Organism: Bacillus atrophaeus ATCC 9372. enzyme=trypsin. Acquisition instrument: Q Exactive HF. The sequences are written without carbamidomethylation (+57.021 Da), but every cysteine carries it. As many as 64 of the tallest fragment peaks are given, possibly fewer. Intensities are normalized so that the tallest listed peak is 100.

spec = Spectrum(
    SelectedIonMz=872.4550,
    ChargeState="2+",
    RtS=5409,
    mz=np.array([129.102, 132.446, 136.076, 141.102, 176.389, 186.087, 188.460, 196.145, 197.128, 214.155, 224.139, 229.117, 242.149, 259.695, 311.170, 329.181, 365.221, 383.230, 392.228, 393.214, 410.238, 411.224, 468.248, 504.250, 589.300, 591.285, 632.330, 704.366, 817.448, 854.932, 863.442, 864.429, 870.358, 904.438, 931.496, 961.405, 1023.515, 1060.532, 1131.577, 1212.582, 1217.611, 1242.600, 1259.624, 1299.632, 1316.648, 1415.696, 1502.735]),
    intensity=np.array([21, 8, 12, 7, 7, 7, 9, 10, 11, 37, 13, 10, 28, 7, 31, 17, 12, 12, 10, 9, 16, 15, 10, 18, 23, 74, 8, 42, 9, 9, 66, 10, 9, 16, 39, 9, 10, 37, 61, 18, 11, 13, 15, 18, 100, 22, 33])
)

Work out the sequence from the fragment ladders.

Given a precursor m/z of 872.4550 and a charge of 2+, the neutral mass equals 1742.895 Da.

In the y series, reading runs from the C-terminus and begins at water plus a proton (19.018):
y? 504.250: +485.232 = a gap, left open
y? 591.285: +87.035 = S
y? 704.366: +113.081 = L/I
y? 817.448: +113.082 = L/I
y? 931.496: +114.048 = N
y? 1060.532: +129.036 = E
y? 1131.577: +71.045 = A
y? 1259.624: +128.047 = Q
y? 1316.648: +57.024 = G
y? 1502.735: +186.087 = a gap (could be W, or S + V, in either order)
Last y ion to MH+: 241.17 = a gap (could be K + L/I, in either order)

Take a proton (1.007) as the start and read the b series from the N-terminus:
b2 242.149: +241.142 = a gap (could be L/I + Q, in either order)
b3 329.181: +87.032 = S

Between the cleavages of b 329.181 and y 1316.648, by the precursor mass: 99.08 = V

Sequence with mass gaps: {241.142}SVGQAENLLS{485.232}. Mass does not tell L from I, so L stands for either.

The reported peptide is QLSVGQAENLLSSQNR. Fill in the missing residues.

QL weighs 241.143, for the gap of 241.142.
SQNR weighs 485.235, for the gap of 485.232.
Peptide mass: 1742.891 Da (calculated).

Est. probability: 99%
Marked peaks:
internal GQ: 186.09
a2: 214.16
b2-H2O: 224.14
b2: 242.15
b3-H2O: 311.17
b3: 329.18
b4-H2O: 410.24
b4-NH3: 411.22
b5-NH3: 468.25
y4: 504.25
y5: 591.29
y6: 704.37
y7: 817.45
prec-H2O(2+): 863.44
y8: 931.50
b10-NH3: 1023.52
y9: 1060.53
y10: 1131.58
y11-NH3: 1242.60
y11: 1259.62
y12-NH3: 1299.63
y12: 1316.65
y13: 1415.70
y14: 1502.74